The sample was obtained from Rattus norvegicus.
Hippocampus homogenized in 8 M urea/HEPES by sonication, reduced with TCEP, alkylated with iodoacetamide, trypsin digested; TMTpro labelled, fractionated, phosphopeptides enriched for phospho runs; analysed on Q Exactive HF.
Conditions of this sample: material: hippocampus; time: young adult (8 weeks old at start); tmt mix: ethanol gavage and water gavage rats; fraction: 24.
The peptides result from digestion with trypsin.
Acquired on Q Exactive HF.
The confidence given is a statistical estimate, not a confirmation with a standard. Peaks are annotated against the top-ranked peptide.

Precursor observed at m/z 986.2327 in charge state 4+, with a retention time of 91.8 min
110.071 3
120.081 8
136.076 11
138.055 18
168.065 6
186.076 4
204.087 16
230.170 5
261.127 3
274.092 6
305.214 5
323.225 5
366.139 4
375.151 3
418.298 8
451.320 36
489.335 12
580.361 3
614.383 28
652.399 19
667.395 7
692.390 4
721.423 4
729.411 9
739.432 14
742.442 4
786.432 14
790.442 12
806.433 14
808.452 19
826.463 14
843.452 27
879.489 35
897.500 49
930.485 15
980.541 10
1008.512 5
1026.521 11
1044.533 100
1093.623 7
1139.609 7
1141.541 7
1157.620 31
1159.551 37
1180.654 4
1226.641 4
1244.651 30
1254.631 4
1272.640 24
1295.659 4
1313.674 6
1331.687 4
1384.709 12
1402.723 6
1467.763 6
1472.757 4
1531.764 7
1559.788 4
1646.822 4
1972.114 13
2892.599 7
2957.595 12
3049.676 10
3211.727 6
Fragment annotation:
y1 +K[TMTpro]	451.320
y2 +Y	614.383
y3 +D	729.411
y4 +G	786.432
y5 +G	843.452
y6 +S	930.485
y9 +N[Deamidated]GG	1159.551
y10 +L	1272.640
y12 +SL	1472.757
y13 +S	1559.788
y14 +S	1646.822
b1 +[TMTpro]-L	418.298
b2 +A	489.335
b3 +Y	652.399
b4 +S	739.432
b5 +S	826.463
b6 +A	897.500
b7 +M[Oxidation]	1044.533
b8 +L	1157.620
b9 +S	1244.651
b10 +S	1331.687
b11 +A	1402.723
b12 +E	1531.764
y9-H2O	1141.541
y10-H2O	1254.631
b4-H2O	721.423
b5-H2O	808.452
b6-H2O	879.489
b7-CH4SO	980.541
b7-H2O	1026.521
b8-CH4SO	1093.623
b8-H2O	1139.609
b9-CH4SO	1180.654
b9-H2O	1226.641
b10-H2O	1313.674
b11-H2O	1384.709
b12-CH4SO	1467.763
internal-M[Oxidation]L	261.127
internal-SSAE	375.151
imm F	120.081
imm Y	136.076
tag ion	305.214
Best hit: [TMTpro]-LAYSSAM[Oxidation]LSSAESSLDFSQSSSLLN[Deamidated]GGSGGDYK[TMTpro]
Estimated confidence: 0.99
Mods: a TMTpro tag on the N-terminus, oxidation on M7, deamidation on N25 and a TMTpro tag on K33; Molecular formula: C156[13C]14H267N37[15N]4O63S; Bonds covered: 23 of 32; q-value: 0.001; From protein: Neurofilament medium polypeptide (Nefm, P12839); Protein positions: 62-94; Protein's organism: Rattus norvegicus